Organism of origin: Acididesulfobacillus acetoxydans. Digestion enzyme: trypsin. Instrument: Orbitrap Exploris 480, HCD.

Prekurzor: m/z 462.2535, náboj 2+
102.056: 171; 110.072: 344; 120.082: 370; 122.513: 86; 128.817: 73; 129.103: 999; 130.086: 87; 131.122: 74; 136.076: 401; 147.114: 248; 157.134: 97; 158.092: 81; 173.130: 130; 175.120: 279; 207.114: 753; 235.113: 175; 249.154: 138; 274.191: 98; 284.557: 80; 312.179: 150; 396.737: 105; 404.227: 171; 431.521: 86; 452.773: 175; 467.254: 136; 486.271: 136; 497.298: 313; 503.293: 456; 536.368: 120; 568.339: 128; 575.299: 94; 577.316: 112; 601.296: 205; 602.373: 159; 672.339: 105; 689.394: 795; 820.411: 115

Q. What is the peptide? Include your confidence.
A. SFSVVTGAR
Assignment confidence: confident, 99%

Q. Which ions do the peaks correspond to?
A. {"120.08": "imm. F", "158.09": "y1-NH3", "175.12": "y1", "207.11": "a2", "404.23": "y4", "486.27": "y5-NH3", "503.29": "y5", "602.37": "y6", "689.39": "y7"}

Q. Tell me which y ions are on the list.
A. y1, y4, y5, y6 and y7.